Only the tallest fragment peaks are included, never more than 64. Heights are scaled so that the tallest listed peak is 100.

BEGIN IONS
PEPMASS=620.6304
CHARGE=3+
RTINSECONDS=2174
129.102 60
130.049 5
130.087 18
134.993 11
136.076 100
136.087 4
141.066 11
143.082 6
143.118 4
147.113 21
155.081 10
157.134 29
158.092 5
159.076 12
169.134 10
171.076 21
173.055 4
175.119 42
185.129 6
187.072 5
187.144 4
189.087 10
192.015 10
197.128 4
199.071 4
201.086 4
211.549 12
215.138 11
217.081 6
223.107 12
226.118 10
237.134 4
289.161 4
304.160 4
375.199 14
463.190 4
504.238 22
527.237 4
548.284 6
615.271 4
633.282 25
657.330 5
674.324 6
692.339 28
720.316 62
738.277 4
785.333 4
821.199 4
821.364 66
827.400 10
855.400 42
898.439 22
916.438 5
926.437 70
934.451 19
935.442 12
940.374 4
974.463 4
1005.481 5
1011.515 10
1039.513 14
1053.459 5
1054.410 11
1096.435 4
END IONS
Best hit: VRYEGSYALTSEEAER [very strong, 99%]
PTMs: none | Molecular formula: C79H122N22O30 | Precursor mass error: -0.2 ppm | Backbone bonds with an ion: 11 of 15 | Protein: Caveolae-associated protein 2 (CAVIN2, O95810) | Species: Homo sapiens | Observed mass: 1858.869 Da
Annotation: y1 (175.119), y2 (304.160), y3 (375.199), y4 (504.238), y5 (633.282), y6 (720.316), y7 (821.364), y8 (934.451), y9 (1005.481), b4 (548.284), b6 (692.339), b7 (855.400), b8 (926.437), b9 (1039.513), y1-NH3 (158.092), y5-H2O (615.271), y8-H2O (916.438), b6-H2O (674.324), a7 (827.400), a8 (898.439), int AL-CO (157.134), int EG-CO (159.076), int TS-H2O (171.076), int AL (185.129), int EG (187.072), int LT-CO (187.144), int TS (189.087), int LT-H2O (197.128), int SE-H2O (199.071), int EA (201.086), int LT (215.138), int SE (217.081), Y immonium (136.076)

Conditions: The sample material stems from Homo sapiens. Experimental condition: material: left anterior descending coronary artery, proximal segment. enzyme=trypsin. Which instrument and fragmentation? Q Exactive HF and HCD.